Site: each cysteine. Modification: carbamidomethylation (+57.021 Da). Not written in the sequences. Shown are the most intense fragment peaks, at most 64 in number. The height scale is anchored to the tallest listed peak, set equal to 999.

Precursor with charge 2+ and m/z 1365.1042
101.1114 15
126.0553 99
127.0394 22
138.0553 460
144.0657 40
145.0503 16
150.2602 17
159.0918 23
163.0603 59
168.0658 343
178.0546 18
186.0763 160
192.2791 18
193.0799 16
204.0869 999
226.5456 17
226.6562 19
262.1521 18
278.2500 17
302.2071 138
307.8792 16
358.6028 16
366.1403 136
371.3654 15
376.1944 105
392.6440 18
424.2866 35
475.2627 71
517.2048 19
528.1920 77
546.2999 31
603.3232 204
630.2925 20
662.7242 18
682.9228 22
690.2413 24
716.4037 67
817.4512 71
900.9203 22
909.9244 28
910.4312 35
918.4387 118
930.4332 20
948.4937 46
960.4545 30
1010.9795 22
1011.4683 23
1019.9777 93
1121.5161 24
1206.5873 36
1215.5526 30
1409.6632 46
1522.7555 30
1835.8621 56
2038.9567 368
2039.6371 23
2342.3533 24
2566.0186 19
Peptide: WTNDLGSN[+892.3172]MTIGAVNSR isolated at M+1 (0.90)
Precursor neutral mass: 2728.194 Da (M+1 peak)
Interpreted peaks: 204.0869: oxonium HexNAc | 138.0553: oxonium HexNAc fragment | 2038.9567: Y1 | 168.0658: oxonium HexNAc-2H2O | 603.3232: y6 | 186.0763: oxonium HexNAc-H2O | 366.1403: oxonium HexHexNAc | 918.4387: Y0^2 | 376.1944: y3 | 1019.9777: Y1^2 | 528.1920: oxonium Hex2HexNAc | 475.2627: y4 | 817.4512: y8 | 716.4037: y7 | 1835.8621: Y0 | 948.4937: y9 | 144.0657: oxonium HexNAc fragment | 1206.5873: y12 | 546.2999: y5 | 1215.5526: b11-18 | 1121.5161: Y2^2 | 159.0918: W immonium | 630.2925: b5 | 517.2048: b4 | 262.1521: y2

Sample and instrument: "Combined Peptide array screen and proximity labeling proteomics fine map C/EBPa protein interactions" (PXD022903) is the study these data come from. The sample comes from Homo sapiens. Enzyme: trypsin. The experiment used HCD for fragmentation.